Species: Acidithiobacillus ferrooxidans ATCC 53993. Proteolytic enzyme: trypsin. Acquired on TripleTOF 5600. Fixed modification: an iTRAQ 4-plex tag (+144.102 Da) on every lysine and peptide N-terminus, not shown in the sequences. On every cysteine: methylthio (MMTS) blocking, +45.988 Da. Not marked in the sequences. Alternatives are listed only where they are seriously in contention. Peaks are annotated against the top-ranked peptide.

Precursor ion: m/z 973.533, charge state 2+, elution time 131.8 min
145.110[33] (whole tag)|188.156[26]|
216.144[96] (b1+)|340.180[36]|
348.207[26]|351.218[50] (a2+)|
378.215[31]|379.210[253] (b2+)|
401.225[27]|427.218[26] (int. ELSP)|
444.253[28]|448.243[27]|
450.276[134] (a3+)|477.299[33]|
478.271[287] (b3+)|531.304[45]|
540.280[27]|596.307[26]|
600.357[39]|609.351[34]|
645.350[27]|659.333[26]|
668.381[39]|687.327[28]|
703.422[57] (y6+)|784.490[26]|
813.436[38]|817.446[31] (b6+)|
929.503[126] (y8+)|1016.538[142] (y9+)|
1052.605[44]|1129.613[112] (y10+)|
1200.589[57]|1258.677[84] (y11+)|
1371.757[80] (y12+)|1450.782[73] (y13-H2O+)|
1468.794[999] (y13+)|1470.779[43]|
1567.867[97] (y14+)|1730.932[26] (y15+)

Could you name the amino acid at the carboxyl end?
The residue is arginine (R).

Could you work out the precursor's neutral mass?
1945.051 Da, i.e. (m/z − 1.00728) × 2.

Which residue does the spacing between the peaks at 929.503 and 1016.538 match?
The gap equals 87.035 and corresponds to serine (S), which has a residue mass of 87.032.

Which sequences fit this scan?
AYVPLELSPESLSIQR
Match confidence: very high

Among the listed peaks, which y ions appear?
y6, y8, y9, y10, y11, y12, y13, y14 and y15.